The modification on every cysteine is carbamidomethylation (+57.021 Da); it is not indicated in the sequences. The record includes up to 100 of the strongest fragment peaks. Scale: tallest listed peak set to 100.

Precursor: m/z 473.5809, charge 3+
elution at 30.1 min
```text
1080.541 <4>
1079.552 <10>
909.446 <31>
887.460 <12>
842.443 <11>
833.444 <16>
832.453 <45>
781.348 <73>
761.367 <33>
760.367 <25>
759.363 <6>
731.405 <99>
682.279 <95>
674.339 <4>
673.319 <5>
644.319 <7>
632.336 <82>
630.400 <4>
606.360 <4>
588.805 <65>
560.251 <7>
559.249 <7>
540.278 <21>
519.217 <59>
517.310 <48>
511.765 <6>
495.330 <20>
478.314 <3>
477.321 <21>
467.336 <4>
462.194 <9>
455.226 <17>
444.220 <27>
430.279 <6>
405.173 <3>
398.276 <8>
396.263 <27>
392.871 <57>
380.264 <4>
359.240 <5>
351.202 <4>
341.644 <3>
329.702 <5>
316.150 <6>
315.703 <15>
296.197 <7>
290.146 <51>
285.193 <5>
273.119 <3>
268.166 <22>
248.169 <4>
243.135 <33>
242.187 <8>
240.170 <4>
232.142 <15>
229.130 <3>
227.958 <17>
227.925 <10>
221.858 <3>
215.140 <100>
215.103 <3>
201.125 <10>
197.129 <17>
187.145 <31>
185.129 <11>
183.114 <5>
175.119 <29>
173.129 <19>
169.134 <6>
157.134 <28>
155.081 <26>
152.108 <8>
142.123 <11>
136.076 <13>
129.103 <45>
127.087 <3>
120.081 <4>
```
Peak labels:
y1	175.12
y2	290.15
y3	405.17
y4	462.19
y5	519.22
y6	682.28
y6 2+	341.64
y7	781.35
y8	909.45
y8 2+	455.23
y9 2+	511.77
y10	1079.55
y10 2+	540.28
y11 2+	588.81
y11 3+	392.87
b2	243.14
y2-NH3	273.12
y12-H2O 2+	644.32
a2	215.14
internal PGL	268.17
internal PGLK	396.26
internal GLKV	398.28
internal PGLKV	495.33
Imm-Y	136.08
Candidate peptides:
- LEPGLKVYGGDDR | 0.99
PTMs: none | Precursor error: +0.5 ppm | Matched intensity: 48% | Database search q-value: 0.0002 | Precursor neutral mass: 1417.721 Da

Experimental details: Species listed for the study: Mus musculus and Heterocephalus glaber. Digestion was done with trypsin. Instrument: Orbitrap Exploris 480 (fragmentation by HCD).